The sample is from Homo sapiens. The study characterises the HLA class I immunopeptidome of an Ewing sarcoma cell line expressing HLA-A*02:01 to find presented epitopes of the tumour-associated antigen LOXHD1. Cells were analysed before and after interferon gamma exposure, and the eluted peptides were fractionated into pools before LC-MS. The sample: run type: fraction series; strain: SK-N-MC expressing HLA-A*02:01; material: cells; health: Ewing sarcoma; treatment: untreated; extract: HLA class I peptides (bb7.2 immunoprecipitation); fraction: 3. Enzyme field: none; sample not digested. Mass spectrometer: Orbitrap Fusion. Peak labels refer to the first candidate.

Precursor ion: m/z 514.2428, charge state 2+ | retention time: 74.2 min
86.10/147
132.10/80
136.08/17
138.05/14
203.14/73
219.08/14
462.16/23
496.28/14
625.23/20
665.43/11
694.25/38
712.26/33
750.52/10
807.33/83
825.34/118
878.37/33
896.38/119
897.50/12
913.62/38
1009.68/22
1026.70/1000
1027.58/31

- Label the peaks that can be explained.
  86.10 (imm. L/I); 132.10 (y1); 136.08 (imm. Y); 203.14 (y2); 219.08 (b2); 462.16 (b4); 625.23 (b5); 694.25 (b6-H2O); 712.26 (b6); 807.33 (b7-H2O); 825.34 (b7); 878.37 (b8-H2O); 896.38 (b8)

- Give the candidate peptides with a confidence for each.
  #1 AM(ox)DQYSIAL [almost certain]

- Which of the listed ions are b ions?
  b2, b4, b5, b6, b7 and b8.

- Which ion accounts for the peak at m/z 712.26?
  Identity of m/z 712.26: b6 - the first 6 residues (AMDQYS), charge 1+.

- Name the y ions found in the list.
  y1 and y2.

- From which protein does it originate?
  Anaphase-promoting complex subunit 7 (ANAPC7, Q9UJX3), residues 494 to 502.